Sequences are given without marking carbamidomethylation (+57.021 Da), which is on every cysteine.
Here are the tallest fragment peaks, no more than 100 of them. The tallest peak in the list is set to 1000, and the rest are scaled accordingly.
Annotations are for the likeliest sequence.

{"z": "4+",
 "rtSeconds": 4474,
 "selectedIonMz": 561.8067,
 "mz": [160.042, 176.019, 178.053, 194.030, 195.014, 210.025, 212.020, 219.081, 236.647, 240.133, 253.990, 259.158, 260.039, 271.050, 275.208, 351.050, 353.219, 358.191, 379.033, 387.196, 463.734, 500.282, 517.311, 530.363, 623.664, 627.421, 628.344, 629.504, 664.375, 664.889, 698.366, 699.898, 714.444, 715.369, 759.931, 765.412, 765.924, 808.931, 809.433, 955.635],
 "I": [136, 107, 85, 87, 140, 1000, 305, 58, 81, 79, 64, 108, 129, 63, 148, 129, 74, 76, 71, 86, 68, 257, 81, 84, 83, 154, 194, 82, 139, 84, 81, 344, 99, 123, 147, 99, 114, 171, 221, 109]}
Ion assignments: 240.133 = int. PAA; 275.208 = y2; 353.219 = int. PAAL; 358.191 = b6^2; 387.196 = b3; 500.282 = b4; 530.363 = y5; 627.421 = y6; 628.344 = b5; 664.375 = y12^2; 699.898 = y13^2; 714.444 = y7; 715.369 = b6; 765.412 = y14^2; 808.931 = y15^2; 809.433 = y15^2+i; 955.635 = y9
Top candidate: TRELQSMADQEKISPAALKK
Posterior probability: 99%
Not ruled out: n/a
Elemental formula: C95H166N28O32S
From protein: Pyrroline-5-carboxylate reductase 2 (PYCR2, Q96C36)
Protein positions: 265-284
Organism: Homo sapiens

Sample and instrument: Species listed for the study: Homo sapiens and Mus musculus. The peptides come from proteins digested with trypsin. Data acquired on Q Exactive.